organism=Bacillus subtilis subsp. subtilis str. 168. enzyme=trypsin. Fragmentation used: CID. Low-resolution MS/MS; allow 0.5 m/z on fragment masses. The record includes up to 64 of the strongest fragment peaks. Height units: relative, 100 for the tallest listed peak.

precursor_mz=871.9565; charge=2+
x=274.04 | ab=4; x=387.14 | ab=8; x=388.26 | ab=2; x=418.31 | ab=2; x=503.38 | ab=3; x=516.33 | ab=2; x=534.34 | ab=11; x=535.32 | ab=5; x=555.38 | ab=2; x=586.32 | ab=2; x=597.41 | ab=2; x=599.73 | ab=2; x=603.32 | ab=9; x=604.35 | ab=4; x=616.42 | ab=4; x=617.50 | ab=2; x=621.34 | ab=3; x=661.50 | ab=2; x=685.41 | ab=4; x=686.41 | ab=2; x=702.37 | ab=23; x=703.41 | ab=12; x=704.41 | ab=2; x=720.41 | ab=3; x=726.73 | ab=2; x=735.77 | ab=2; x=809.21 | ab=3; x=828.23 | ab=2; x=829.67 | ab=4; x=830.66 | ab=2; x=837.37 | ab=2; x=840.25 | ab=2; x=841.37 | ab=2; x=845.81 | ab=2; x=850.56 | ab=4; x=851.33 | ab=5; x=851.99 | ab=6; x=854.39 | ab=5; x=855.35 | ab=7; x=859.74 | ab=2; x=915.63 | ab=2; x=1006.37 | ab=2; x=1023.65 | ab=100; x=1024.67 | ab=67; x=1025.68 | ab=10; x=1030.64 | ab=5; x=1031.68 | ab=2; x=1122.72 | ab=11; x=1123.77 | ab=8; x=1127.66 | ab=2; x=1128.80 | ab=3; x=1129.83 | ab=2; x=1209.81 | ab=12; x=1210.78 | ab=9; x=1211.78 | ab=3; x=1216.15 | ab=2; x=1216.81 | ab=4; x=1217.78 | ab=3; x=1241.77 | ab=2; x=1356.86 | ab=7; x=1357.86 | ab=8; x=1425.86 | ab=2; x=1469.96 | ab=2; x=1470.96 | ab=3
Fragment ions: 503.38 = y4, 616.42 = y5, 1023.65 = y8, 1122.72 = y9, 1209.81 = y10, 1356.86 = y11, 1469.96 = y12, 274.04 = b2, 387.14 = b3, 534.34 = b4, 621.34 = b5, 720.41 = b6, 1127.66 = b9, 516.33 = b4-18, 603.32 = b5-18, 702.37 = b6-18, 388.26 = b3+i, 535.32 = b4+i, 703.41 = b6-18+i, 1024.67 = y8+i, 1123.77 = y9+i, 1210.78 = y10+i, 1357.86 = y11+i
Match: SE(+57.02)LFSVPYFIENLK (40%); else (+57.02)-SELFSVPYFIENLK (35%)
Too few site-determining ions to place the modification firmly.
Precursor neutral mass: 1741.898 Da